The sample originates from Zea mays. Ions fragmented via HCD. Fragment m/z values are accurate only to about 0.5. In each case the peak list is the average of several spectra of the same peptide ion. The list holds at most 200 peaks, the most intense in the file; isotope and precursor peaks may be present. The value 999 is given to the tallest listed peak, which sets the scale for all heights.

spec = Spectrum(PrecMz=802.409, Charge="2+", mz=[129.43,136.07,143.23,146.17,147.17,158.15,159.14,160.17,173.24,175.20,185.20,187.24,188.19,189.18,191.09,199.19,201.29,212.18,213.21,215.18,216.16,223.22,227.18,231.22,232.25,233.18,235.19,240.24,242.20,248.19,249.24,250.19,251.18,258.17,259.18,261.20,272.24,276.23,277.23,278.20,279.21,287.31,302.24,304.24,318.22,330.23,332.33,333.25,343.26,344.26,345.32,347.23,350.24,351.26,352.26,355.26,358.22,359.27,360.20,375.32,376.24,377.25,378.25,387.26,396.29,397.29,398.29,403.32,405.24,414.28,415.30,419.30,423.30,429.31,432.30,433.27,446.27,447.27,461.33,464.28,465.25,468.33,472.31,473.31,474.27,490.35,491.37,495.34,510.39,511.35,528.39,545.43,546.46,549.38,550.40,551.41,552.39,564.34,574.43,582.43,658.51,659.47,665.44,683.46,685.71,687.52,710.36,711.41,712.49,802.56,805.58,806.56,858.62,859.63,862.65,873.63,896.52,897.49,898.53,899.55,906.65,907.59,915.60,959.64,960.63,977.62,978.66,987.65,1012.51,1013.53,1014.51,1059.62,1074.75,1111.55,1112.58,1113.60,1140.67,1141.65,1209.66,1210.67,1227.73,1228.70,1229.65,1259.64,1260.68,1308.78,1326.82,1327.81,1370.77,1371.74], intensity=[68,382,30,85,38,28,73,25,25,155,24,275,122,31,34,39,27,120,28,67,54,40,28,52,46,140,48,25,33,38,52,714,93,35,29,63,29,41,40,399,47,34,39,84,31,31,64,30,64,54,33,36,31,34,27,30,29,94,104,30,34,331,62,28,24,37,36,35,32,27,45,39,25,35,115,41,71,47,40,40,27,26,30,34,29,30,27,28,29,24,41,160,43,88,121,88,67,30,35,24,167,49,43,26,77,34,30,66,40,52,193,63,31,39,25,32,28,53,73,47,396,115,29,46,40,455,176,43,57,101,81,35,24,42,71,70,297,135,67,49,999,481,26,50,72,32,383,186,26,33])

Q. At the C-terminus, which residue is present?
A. R, arginine.

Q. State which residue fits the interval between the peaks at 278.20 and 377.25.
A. Observed 99.05, residue mass 99.07, matched to valine (V).

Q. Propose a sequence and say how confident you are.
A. NYVSYATFLLQER (almost certain, 99%)

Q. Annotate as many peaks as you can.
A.
- 1227.73: y10
- 250.19: a2
- 1228.70: y10 isotope
- 977.62: y8
- 278.20: b2
- 906.65: y7
- 1326.82: y11
- 136.07: imm Y
- 377.25: b3
- 1140.67: y9
- 805.58: y6
- 1327.81: y11 isotope
- 978.66: y8 isotope
- 658.51: y5
- 545.43: y4
- 175.20: y1
- 1141.65: y9 isotope
- 907.59: y7 isotope
- 432.30: y3
- 360.20: b3-NH3
- 359.27: b3-H2O
- 304.24: y2
- 446.27: b4-H2O
- 806.56: y6 isotope
- 261.20: b2-NH3
- 378.25: b3 isotope
- 659.47: y5 isotope
- 959.64: y8-H2O
- 415.30: y3-NH3
- 546.46: y4 isotope
- 433.27: y3 isotope
- 528.39: y4-NH3
- 464.28: b4
- 1059.62: b9
- 1308.78: y11-H2O
- 158.15: y1-NH3
- 414.28: y3-H2O

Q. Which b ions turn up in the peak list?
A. b2, b3, b4 and b9.

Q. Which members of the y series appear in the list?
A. y1, y2, y3, y4, y5, y6, y7, y8, y9, y10 and y11.